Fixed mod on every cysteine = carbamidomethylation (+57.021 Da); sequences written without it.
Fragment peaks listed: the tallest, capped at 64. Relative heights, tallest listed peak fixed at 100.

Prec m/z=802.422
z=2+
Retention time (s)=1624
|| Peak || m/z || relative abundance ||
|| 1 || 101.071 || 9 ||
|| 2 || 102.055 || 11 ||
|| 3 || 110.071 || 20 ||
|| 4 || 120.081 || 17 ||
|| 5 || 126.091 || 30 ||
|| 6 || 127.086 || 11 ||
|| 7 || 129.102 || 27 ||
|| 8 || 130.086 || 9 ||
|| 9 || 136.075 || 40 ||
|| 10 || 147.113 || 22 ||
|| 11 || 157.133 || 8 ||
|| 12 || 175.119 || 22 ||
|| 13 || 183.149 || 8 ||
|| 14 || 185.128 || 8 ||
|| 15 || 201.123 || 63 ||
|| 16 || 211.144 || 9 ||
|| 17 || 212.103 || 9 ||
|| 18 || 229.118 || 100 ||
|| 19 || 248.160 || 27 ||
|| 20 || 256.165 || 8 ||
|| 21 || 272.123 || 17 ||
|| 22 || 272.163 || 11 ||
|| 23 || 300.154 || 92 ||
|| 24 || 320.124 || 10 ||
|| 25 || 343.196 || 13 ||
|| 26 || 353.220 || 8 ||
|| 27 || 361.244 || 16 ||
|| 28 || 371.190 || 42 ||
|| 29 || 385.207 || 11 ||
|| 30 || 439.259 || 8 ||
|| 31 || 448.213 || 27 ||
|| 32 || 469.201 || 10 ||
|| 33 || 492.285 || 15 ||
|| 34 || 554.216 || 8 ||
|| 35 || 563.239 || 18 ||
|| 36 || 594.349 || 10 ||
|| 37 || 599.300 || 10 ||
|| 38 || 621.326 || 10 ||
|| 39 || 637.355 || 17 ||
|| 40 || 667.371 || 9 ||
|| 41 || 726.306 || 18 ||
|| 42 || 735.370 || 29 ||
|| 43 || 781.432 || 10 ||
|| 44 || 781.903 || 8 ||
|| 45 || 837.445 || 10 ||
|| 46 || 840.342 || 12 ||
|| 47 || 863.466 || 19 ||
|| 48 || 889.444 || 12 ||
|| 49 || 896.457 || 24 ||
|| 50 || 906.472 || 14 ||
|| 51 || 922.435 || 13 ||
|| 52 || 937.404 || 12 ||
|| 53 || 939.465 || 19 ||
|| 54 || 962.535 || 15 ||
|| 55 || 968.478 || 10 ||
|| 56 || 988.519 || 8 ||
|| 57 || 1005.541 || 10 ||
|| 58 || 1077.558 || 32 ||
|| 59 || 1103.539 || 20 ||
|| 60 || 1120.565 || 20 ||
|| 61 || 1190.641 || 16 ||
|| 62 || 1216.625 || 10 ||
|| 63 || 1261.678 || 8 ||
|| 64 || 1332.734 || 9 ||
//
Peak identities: 229.12 b(2); 300.15 b(3); 201.12 a(2); 371.19 b(4); 248.16 y(2); 129.10 y(1)-H2O; 147.11 y(1); 1103.54 y(9)-NH3; 1120.57 y(9); 272.12 internal-EAA; 361.24 y(3); 906.47 y(7); 343.20 a(4); 889.44 y(7)-NH3; 385.21 internal-EAAL; 272.16 a(3); 102.06 immonium E; 599.30 b(6); 1005.54 y(8); 1216.63 y(10)-NH3; 101.07 immonium Q; 130.09 y(1)-NH3; 988.52 y(8)-NH3; 157.13 internal-AL-CO; 256.17 internal-VK[Formyl]; 185.13 internal-AL
Best hit: VEAALDVK[Formyl]NQM[Oxidation]LTK (0.90)
Formula: C68H118N18O24S
Calculated mass: 1602.8287 Da
Backbone bonds with an ion: 9 of 13
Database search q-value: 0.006
Protein match: Adenylosuccinate synthetase (purA, Q9X8P6)
Location: 160-173
Protein's organism: Streptomyces coelicolor

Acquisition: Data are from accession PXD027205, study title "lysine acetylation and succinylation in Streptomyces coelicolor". Species sampled: Streptomyces coelicolor. Experimental condition: strain: M145; material: mycelium cells; medium: TSB with 50 mM glucose; time: log phase, 2 days. Proteolysis was carried out with trypsin. The instrument in this experiment was Q Exactive HF-X; ions were fragmented by HCD.